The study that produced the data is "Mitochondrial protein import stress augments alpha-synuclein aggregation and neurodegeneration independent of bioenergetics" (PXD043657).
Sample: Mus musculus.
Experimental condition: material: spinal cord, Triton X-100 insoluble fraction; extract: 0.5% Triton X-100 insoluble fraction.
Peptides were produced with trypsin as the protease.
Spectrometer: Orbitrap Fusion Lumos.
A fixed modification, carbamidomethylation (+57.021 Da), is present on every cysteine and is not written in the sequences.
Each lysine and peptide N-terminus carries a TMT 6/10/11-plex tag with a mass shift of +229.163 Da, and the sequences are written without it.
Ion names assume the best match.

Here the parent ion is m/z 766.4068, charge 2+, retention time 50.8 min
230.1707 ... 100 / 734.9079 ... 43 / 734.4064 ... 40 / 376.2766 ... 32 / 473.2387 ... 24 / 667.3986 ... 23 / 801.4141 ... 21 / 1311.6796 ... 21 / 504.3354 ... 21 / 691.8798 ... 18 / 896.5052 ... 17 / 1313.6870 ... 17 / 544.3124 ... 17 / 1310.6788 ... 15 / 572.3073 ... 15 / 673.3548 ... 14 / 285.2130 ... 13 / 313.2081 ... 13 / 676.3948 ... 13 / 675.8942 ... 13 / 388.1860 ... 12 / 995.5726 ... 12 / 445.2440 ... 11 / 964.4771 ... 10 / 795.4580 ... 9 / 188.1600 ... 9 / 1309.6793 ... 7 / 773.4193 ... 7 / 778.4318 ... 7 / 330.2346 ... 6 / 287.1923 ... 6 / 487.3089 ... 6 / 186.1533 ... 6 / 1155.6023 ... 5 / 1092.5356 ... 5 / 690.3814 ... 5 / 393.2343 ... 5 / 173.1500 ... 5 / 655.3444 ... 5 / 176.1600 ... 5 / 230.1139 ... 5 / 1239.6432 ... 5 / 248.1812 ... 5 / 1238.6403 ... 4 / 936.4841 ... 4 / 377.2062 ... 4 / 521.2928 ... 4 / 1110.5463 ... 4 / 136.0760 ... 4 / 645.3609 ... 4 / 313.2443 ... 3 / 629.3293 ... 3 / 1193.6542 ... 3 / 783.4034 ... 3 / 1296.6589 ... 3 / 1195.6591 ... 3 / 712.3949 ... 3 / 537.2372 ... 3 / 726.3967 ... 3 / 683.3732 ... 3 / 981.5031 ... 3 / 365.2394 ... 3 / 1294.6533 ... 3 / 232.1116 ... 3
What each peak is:
- 376.2766: y1
- 504.3354: y2
- 667.3986: y3
- 795.4580: y4
- 896.5052: y5
- 995.5726: y6
- 1155.6023: y7
- 377.2062: b1
- 537.2372: b2
- 487.3089: y2-NH3
- 778.4318: y4-NH3
- 473.2387: b2-CH4SO
- 572.3073: b3-CH4SO
- 673.3548: b4-CH4SO
- 801.4141: b5-CH4SO
- 964.4771: b6-CH4SO
- 1092.5356: b7-CH4SO
- 734.4064: prec-CH4SO^2
- 136.0760: imm Y
- 230.1707: tag ion
- 734.9079: prec-CH4SO^2 13C
Putative peptide: M[+15.9949]CVTQYQK
Reliability: high, 99%
Elemental formula: C60[13C]8H112N14[15N]2O19S2; Monoisotopic mass: 1530.7940 Da; Bonds covered: 7 of 7; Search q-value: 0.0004; Peptide ends: one end was not made by the enzyme